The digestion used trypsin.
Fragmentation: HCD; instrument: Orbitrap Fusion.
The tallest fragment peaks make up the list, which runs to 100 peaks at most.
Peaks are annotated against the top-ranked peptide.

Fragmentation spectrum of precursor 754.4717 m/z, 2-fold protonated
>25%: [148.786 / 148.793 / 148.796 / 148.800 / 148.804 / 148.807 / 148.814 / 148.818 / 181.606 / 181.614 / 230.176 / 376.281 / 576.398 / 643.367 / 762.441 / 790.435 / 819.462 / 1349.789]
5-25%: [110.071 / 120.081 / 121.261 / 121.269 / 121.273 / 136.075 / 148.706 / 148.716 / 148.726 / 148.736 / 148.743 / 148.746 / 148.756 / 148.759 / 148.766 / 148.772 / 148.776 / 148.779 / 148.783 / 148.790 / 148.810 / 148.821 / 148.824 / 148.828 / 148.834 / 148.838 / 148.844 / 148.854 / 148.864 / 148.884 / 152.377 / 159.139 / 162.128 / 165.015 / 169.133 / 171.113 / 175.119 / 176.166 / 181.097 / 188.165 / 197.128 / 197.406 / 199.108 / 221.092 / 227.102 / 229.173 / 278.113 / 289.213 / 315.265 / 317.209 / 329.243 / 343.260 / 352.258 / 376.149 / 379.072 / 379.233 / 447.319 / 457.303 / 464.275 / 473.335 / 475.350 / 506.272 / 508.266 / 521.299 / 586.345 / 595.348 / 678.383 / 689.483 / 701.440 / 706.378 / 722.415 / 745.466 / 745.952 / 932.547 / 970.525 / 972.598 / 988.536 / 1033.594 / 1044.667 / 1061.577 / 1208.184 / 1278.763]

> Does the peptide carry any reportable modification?
Affirmative: a TMT 6/10/11-plex tag on the N-terminus and a TMT 6/10/11-plex tag on K10.

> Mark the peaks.
y1 +K(tmt) = 376.281; y2 +V = 475.350; y3 +T = 576.398; y4 +I = 689.483; y8 = 1044.667; b1 +(tmt)-S = 317.209; b2 +F = 464.275; b3 +G = 521.299; b5 +GQ = 706.378; b6 +I = 819.462; b7 +I = 932.547; b8 +T = 1033.594; y6-NH3++ = 457.303; a1 = 289.213; a5 = 678.383; precursor-H2O++ = 745.466; precursor-NH3++ = 745.952; F immonium = 120.081

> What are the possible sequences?
(tmt)-SFGGQIITVK(tmt)
ID confidence: confident

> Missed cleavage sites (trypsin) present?
Missed sites: 0.